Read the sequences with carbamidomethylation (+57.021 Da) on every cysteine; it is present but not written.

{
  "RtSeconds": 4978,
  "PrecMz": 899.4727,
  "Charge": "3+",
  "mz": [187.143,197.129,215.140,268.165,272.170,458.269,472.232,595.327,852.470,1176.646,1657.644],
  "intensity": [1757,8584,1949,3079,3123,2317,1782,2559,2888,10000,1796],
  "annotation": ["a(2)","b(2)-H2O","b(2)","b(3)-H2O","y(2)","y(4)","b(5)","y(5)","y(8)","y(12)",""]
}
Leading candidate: LTAADFQGTSISLTNPGGIGTVHSVPR
Confidence: tentative, 45%
Alternatives: LTAADFQGTTVSLTNPGGIGTVHSVPR (tentative, 45%)
More than one peptide fits the precursor and some of the fragments.
Neutral mass: 2695.396 Da

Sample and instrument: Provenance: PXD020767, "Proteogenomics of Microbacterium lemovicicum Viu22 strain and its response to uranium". The sample is from Microbacterium sp. LEw-1055. Sample conditions: strain: Viu22. The peptides result from digestion with trypsin. The peptides were measured on Q Exactive HF.